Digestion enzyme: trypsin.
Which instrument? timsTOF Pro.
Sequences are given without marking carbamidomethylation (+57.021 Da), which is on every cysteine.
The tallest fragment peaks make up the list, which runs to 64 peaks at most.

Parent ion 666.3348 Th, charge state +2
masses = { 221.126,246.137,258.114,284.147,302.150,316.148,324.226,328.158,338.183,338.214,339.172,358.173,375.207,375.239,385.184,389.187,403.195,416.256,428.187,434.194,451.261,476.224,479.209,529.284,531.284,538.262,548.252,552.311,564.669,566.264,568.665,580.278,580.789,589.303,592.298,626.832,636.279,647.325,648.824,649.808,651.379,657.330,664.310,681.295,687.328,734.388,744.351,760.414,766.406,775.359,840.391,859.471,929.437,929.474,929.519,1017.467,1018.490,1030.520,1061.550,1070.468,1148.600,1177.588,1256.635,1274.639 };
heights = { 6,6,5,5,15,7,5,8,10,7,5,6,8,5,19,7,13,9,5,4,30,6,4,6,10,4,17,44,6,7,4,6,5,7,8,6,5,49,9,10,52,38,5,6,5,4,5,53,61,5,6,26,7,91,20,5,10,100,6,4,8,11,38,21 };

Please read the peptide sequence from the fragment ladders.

Neutral precursor mass: 1330.655 Da, from m/z 666.3348 at charge 2+.

The y ladder begins at 19.018 (water plus a proton) and is read from the C-terminus:
y2 338.183: +319.165 = possibly R + Y (order not shown)
y3 451.261: +113.078 = L/I
y4 552.311: +101.050 = T
y5 651.379: +99.068 = V
y6 766.406: +115.027 = D
y7 929.474: +163.068 = Y
y8 1030.520: +101.046 = T
y9 1177.588: +147.068 = F
y10 1274.639: +97.051 = P
End of the y ladder to MH+: 57.02 = G

We read the b series from the N-terminus, starting from a proton (1.007):
b ion 302.150: +301.143 = an unassigned stretch
b ion 403.195: +101.045 = T
b ion 566.264: +163.069 = Y
b ion 681.295: +115.031 = D

What the steps support is GPFTYDVTL[319.165 Da]; they leave the rest open. Any L could be I.

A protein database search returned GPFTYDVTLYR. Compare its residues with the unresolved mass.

319.165: YR, 319.164 by calculation
The peptide's calculated mass is 1330.656 Da.

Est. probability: 99%
Peak labels:
338.18  y2
451.26  y3
552.31  y4
651.38  y5
766.41  y6
929.47  y7
1030.52  y8
1177.59  y9
589.30  y9(2+)
1274.64  y10
302.15  b3
403.20  b4
566.26  b5
681.30  b6
580.79  y9-NH3(2+)
1256.64  y10-H2O
385.18  b4-H2O
548.25  b5-H2O
538.26  a5
657.33  p-H2O(2+)
316.15  internal-DVT